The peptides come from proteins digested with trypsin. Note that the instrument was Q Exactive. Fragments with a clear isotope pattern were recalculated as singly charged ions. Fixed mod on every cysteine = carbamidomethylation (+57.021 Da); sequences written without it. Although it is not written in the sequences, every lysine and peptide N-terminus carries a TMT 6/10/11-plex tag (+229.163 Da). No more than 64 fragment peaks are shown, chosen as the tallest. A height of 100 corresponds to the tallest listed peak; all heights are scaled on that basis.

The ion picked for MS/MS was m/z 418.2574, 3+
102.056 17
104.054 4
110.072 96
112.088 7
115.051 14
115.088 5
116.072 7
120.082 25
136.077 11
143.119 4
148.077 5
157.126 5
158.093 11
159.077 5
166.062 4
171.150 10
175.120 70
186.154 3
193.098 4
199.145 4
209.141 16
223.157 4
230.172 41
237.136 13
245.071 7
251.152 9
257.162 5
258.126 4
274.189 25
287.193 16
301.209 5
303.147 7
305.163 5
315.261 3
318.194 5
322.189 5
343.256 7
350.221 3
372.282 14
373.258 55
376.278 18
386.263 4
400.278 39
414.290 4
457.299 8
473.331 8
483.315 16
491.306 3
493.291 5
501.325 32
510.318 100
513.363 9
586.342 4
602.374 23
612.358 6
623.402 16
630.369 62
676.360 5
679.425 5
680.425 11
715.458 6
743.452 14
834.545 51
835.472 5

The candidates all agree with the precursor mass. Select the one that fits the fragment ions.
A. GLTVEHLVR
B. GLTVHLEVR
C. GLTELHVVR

Best fit: C
Counting the matched b and y ions gives 5 for A, 5 for B and 10 for C.

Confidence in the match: 0.99
Ion assignments: 175.120 (y1 +R), 274.189 (y2 +V), 373.258 (y3 +V), 510.318 (y4 +H), 623.402 (y5 +L), 287.193 (b1 +G), 400.278 (b2 +L), 501.325 (b3 +T), 630.369 (b4 +E), 743.452 (b5 +L), 158.093 (y1-NH3), 257.162 (y2-NH3), 493.291 (y4-NH3), 483.315 (b3-H2O), 612.358 (b4-H2O), 372.282 (a2), 473.331 (a3), 602.374 (a4), 715.458 (a5), 171.150 (internal VV-CO), 199.145 (internal VV), 209.141 (internal HV-CO), 223.157 (internal LH-CO), 237.136 (internal HV), 251.152 (internal LH), 350.221 (internal LHV), 102.056 (Imm-E), 110.072 (Imm-H), 112.088 (Imm-R-NH3), 230.172 (cleaved tag)